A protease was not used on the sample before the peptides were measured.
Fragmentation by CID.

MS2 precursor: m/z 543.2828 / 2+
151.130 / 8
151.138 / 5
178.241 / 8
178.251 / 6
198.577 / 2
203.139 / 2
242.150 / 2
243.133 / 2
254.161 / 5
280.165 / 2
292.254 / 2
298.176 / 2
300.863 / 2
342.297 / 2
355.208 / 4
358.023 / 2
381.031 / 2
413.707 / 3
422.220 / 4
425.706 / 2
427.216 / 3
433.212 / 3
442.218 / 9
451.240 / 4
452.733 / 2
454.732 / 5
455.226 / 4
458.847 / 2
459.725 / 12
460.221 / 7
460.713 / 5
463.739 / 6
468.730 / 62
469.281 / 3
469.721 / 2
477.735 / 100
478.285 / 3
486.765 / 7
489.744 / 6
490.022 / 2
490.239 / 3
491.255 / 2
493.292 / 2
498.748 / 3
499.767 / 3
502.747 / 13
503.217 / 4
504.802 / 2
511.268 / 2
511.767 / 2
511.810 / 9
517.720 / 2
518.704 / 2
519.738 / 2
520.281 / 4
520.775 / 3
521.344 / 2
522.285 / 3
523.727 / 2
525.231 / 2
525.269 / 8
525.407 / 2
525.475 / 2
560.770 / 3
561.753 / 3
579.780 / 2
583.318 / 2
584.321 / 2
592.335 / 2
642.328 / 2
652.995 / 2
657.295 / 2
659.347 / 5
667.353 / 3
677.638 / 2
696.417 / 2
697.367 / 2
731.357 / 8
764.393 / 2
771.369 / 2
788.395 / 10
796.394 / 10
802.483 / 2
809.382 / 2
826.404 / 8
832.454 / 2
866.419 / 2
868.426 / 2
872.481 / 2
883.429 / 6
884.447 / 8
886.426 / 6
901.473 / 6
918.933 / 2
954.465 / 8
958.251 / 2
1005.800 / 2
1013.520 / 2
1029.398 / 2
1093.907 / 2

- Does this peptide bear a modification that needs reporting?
  Negative.

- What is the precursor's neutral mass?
  It is 1084.551 Da, since (m/z − 1.00728) × 2 gives that value.

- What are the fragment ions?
  y5 (659.347); y6 (788.395); y7 (901.473); y7++ (451.240); y8++ (499.767); b3 (298.176); b4 (427.216); b5 (583.318); b6 (697.367); b7 (826.404); b7++ (413.707); b8 (954.465); b8++ (477.735); y2-H2O (242.150); y2-NH3 (243.133); y6-NH3 (771.369); y7-NH3 (884.447); y8-NH3++ (491.255); b3-H2O (280.165); b7-NH3 (809.382); b8-H2O++ (468.730)

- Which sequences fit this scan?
  SPIERNEQL
Conf.: near certain
Likely interfering peptide: TPRPGSAESAL, 2+, precursor 543.28. Ions: y2 (203.139); b3 (355.208); b7 (667.353); y8 (731.357); b8 (796.394); b9 (883.429)